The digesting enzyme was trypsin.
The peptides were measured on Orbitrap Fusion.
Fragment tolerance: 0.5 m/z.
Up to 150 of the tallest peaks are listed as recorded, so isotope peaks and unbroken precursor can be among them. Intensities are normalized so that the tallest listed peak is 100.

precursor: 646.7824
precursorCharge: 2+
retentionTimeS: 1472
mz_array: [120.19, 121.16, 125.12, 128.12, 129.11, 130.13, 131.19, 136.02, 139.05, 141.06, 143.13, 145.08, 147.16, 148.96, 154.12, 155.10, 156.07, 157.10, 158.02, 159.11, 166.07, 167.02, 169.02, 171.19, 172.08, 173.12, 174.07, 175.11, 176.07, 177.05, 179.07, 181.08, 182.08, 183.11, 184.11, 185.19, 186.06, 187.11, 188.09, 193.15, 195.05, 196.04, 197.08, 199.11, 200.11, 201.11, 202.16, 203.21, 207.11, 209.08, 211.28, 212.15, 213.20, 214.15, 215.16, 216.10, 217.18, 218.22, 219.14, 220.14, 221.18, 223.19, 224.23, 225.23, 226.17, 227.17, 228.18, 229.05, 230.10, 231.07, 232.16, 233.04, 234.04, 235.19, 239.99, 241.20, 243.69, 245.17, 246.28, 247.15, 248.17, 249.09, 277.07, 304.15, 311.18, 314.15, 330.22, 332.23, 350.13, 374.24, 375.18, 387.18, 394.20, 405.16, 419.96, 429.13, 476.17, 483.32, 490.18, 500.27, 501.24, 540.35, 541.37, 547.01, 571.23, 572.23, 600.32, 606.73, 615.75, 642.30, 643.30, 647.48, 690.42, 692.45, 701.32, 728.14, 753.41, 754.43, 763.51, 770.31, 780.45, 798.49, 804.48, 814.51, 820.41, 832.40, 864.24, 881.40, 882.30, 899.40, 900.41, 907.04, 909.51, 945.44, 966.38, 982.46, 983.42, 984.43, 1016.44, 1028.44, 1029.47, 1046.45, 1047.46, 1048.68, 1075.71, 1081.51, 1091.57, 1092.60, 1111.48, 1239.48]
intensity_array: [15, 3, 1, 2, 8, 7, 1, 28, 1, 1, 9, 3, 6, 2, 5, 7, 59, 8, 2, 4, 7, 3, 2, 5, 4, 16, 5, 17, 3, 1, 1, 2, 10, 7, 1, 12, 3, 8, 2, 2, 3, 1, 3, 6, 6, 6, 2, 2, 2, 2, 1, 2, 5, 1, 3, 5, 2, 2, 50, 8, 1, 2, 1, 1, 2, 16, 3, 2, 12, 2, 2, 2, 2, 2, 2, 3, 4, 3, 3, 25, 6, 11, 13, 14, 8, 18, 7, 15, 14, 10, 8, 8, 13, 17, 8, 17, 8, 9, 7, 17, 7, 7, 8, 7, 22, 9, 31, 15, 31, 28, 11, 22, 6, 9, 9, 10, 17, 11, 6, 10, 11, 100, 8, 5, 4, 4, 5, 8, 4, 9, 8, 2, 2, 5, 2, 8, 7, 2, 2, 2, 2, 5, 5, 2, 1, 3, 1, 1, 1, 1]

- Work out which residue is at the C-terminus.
  H, that is, histidine.

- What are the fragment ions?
  156.07 y1; 219.14 a2; 642.30 y7; 247.15 b2; 571.23 y6; 314.15 y3; 429.13 y4; 500.27 y5; 227.17 y2; 394.20 b3; 643.30 y7 isotope; 770.31 y8; 572.23 y6 isotope; 899.40 y9; 881.40 y9-H2O; 501.24 y5 isotope; 1046.45 y10; 1028.44 y10-H2O

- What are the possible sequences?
  FVM(+15.99)EQAAADSAH
Confidence: 99%

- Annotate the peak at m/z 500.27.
  m/z 500.27 is labelled y5, which refers to the last 5 residues (ADSAH), charge 1+.

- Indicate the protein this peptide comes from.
  Secreted protein (MSMEG_3493, A0QY09), residues 102 to 113.

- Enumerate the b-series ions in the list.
  b2 and b3.

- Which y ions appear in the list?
  y1, y2, y3, y4, y5, y6, y7, y8, y9 and y10.